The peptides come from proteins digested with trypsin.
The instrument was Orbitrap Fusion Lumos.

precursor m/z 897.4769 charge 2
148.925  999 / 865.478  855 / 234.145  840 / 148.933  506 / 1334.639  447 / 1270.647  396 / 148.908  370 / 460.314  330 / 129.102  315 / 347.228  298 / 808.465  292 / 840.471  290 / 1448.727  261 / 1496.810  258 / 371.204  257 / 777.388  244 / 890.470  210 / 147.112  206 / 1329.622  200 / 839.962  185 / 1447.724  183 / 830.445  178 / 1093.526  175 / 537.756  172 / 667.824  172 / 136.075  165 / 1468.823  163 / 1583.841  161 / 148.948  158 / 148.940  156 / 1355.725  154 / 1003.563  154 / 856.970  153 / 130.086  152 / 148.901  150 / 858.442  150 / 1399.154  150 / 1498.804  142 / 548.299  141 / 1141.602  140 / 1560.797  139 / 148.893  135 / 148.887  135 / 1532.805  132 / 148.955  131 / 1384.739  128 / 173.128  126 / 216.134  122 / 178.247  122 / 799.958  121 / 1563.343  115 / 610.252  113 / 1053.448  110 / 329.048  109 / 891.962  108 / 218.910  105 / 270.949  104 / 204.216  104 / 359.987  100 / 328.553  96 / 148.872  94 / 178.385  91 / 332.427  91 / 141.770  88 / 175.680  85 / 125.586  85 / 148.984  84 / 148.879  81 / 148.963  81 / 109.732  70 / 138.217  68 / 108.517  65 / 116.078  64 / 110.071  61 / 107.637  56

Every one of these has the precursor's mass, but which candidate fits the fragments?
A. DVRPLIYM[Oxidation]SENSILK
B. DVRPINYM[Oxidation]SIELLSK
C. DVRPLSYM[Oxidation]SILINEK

The answer is B. For the b and y ions, the match counts are 6 for A, 11 for B and 3 for C.

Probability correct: 99%
Fragment matches: 147.112: y(1); 234.145: y(2); 347.228: y(3); 460.314: y(4); 839.962: y(14) 2+; 371.204: b(3); 858.442: b(7); 1334.639: b(11); 667.824: b(11) 2+; 1447.724: b(12); 1560.797: b(13); 129.102: y(1)-H2O; 130.086: y(1)-NH3; 216.134: y(2)-H2O; 537.756: b(9)-H2O 2+; 1141.602: b(10)-CH4SO; 1270.647: b(11)-CH4SO; 1496.810: b(13)-CH4SO; 1583.841: b(14)-CH4SO; 830.445: a(7); 1532.805: a(13); 865.478: parent-CH4SO 2+; 136.075: immonium Y; 840.471: y(14) 2+ M+1; 1448.727: b(12) M+1